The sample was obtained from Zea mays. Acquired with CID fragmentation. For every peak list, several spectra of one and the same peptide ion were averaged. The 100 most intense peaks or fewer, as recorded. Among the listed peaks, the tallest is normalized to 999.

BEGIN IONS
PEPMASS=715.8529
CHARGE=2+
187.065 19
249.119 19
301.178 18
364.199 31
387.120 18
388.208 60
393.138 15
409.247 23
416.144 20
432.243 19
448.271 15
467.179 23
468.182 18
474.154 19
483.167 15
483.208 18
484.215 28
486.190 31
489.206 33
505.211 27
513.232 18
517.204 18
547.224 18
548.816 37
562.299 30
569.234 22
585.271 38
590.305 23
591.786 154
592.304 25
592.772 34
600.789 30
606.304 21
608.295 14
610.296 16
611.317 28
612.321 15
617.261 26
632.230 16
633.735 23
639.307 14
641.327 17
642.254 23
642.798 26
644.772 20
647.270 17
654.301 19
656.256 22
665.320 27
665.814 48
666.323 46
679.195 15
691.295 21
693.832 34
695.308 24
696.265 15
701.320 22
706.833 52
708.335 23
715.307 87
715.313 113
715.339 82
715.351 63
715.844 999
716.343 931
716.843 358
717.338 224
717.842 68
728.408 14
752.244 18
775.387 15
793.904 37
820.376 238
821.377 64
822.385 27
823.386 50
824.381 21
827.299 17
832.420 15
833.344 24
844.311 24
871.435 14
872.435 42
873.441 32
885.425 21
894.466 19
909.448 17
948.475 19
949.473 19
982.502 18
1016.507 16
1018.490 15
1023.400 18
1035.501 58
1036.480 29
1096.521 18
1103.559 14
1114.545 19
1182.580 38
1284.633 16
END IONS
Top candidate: TFFSKPDC(cam)LTSK
Assignment confidence: 99%
Modified residues: carbamidomethylation on C8
Calculated mass: 1429.6912 Da
Explained intensity: 64%
Cleavages seen: 9 of 11
Residues the ladder does not order: P6-D7, T10-S11
Explained peaks: 715.844 is p²⁺, 716.343 is p²⁺ iso1, 716.843 is p²⁺ iso2, 820.376 is y7, 717.338 is p²⁺ iso3, 591.786 is y10²⁺, 821.377 is y7 iso1, 1035.501 is y9, 706.833 is p-H2O²⁺, 823.386 is b7, 1182.580 is y10, 486.190 is internal PDC(cam)L, 611.317 is b5, 665.320 is y11²⁺, 822.385 is y7 iso2, 642.798 is b11²⁺, 590.305 is y5-H2O, 824.381 is b7 iso1, 249.119 is b2, 948.475 is y8, 949.473 is y8 iso1, 483.208 is b4, 1096.521 is b9, 448.271 is y4, 612.321 is b5 iso1, 1018.490 is y9-NH3, 608.295 is y5